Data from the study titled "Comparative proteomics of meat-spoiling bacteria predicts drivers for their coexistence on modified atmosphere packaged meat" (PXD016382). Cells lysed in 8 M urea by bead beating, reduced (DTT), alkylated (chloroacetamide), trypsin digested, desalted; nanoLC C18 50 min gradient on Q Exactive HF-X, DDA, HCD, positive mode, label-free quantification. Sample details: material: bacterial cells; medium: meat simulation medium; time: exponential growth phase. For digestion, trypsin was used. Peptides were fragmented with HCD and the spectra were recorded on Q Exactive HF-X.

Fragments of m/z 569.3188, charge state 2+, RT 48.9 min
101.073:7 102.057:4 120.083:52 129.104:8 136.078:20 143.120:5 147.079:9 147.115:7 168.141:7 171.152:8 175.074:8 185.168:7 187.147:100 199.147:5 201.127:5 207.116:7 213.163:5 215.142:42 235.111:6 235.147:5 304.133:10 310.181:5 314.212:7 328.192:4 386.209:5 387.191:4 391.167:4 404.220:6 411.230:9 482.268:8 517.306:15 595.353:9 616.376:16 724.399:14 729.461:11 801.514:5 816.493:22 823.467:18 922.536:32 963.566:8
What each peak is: 101.073 immonium Q, 102.057 immonium E, 120.083 immonium F, 129.104 y1-H2O, 147.079 a2, 147.115 y1, 175.074 b2, 304.133 b3-H2O, 386.209 y3-H2O, 387.191 y3-NH3, 391.167 b4-H2O, 404.220 y3, 517.306 y4, 616.376 y5, 729.461 y6, 816.493 y7, 963.566 y8
Best hit: SSFSLVLQEK 99%
Molecular formula: C51H84N12O17
Mass error: +13.4 ppm
Share of listed intensity explained: 37%
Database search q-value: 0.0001
Observed mass: 1136.623 Da
Residues the ladder does not order: Q8-E9
Probable co-eluting peptide: TIVVEIATYK/2 at m/z 568.84, with 215.142 b2, 310.181 y2, 314.212 b3, 411.230 y3, 482.268 y4, 595.353 y5, 724.399 y6, 823.467 y7, 922.536 y8